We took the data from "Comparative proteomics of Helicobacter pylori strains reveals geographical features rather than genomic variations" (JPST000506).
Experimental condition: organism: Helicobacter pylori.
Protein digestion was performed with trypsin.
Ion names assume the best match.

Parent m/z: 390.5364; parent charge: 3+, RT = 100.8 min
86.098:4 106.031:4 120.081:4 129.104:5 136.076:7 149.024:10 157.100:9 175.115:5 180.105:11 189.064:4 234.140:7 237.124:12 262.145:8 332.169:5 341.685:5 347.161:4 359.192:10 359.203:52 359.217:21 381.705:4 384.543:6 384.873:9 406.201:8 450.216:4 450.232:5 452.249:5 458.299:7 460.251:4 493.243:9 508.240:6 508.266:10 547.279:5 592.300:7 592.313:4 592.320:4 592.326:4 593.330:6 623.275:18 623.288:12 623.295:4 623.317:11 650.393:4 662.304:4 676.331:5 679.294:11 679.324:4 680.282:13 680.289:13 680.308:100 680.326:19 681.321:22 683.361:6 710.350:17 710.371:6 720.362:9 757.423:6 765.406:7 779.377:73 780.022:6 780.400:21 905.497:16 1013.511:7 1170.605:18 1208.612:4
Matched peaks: 359.20 [y3 +PSR]; 180.11 [y3++]; 460.25 [y4 +T]; 623.32 [y5 +Y]; 720.36 [y6 +P]; 905.50 [y7 +K(+57.02)]; 450.23 [b3 +TYK(+57.02)]; 547.28 [b4 +P]; 710.35 [b5 +Y]; 406.20 [b6++ +T]; 347.16 [b5-NH3++]; 237.12 [a2]; 136.08 [imm(Y)]
Interpretation: TYK(+57.02)PYTPSR
Match probability: 0.55
Alternatives: (+57.02)-TYKPYTPSR (confidence 0.35)
Protein's organism: Helicobacter pylori; Neutral mass: 1168.587 Da